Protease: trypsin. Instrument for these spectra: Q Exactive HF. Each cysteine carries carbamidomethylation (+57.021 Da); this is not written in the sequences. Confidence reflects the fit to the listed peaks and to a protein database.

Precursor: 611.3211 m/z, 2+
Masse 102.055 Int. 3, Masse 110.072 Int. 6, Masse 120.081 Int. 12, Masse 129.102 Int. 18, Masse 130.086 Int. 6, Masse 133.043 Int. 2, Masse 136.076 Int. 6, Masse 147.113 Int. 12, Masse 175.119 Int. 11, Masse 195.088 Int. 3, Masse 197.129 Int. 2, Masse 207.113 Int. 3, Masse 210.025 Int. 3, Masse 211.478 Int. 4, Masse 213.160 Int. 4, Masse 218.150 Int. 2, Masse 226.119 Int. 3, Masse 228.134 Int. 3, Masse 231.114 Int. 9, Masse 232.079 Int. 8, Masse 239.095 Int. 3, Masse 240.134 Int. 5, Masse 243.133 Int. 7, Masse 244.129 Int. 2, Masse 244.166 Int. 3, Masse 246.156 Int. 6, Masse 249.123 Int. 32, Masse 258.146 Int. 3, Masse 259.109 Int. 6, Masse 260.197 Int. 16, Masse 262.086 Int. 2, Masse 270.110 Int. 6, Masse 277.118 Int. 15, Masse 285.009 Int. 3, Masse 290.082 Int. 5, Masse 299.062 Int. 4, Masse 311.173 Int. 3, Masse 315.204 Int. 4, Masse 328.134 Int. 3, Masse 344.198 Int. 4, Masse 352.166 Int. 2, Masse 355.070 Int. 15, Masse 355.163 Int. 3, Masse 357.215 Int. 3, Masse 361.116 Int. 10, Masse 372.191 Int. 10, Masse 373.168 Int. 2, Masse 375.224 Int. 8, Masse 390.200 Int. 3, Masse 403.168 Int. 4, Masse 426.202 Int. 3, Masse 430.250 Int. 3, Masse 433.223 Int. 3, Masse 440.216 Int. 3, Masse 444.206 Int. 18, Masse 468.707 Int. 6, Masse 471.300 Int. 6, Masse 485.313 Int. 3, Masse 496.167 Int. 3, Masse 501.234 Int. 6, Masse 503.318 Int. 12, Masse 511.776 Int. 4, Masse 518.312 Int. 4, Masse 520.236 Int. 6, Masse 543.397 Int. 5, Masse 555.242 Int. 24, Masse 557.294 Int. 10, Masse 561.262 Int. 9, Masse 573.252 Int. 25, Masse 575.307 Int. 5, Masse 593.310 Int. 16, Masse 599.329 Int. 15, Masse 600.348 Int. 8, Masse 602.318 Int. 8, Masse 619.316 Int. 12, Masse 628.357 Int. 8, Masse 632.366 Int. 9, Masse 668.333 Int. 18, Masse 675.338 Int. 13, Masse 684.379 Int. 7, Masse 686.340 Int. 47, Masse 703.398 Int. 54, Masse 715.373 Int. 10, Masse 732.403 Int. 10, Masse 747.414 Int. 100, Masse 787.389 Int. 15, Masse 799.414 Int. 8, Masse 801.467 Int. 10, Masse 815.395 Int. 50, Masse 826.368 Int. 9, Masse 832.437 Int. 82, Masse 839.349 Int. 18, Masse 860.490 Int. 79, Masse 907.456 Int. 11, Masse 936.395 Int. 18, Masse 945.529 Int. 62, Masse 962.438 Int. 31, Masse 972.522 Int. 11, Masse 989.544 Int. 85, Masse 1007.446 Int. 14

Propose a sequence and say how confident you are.
EFLEAEKDIK
Chance of being right: 99%

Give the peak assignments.
832.437: y7
945.529: y8
703.398: y6
249.123: a2
962.438: b8
129.102: y1-H2O
444.206: int. AEKD
260.197: y2
277.118: b2
503.318: y4
120.081: F immonium
147.113: y1
372.191: b3-H2O
632.366: y5
375.224: y3
602.318: precursor-H2O^2
130.086: y1-NH3
501.234: b4-H2O
259.109: b2-H2O
485.313: y4-H2O
102.055: a1
357.215: y3-H2O
390.200: b3

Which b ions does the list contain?
b2, b3 and b8.

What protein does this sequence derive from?
peptidylprolyl isomerase (PPAR00522_LOCUS7762, A0A7S0UYM0, Polytomella parva), residues 507 to 516 (shared; other genes: 1).

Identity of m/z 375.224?
Peak m/z 375.224 -> y3: the last 3 residues (DIK), charge 1+.